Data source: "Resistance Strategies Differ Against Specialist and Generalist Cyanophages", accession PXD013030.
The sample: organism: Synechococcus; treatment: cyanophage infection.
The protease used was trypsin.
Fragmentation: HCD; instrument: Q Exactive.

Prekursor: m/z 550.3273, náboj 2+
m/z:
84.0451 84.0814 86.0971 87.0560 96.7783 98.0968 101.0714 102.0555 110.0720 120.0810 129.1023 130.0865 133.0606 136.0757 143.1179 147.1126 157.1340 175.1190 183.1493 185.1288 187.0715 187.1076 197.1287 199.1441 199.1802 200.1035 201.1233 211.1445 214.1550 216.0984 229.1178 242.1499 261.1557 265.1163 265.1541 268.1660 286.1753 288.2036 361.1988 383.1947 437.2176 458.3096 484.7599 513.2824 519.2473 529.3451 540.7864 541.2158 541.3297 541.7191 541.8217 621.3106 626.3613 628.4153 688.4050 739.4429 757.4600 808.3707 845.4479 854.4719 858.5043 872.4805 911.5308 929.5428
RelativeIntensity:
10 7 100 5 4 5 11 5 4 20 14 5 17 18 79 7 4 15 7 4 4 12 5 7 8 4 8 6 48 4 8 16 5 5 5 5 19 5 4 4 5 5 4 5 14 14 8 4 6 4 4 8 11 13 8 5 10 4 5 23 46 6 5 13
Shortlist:
* [Carbamidomethyl]-LATEVAAVLR: leaning, 80%
Assignments: 84.0451 [Imm-E-H2O]; 86.0971 [Imm-L/I]; 102.0555 [Imm-E]; 143.1179 [a1]; 175.1190 [y1]; 201.1233 [internal-EV-CO]; 214.1550 [a2]; 229.1178 [internal-EV]; 242.1499 [b2]; 288.2036 [y2]; 458.3096 [y4]; 529.3451 [y5]; 628.4153 [y6]; 739.4429 [y7-H2O]; 757.4600 [y7]; 858.5043 [y8]; 911.5308 [y9-H2O]; 929.5428 [y9]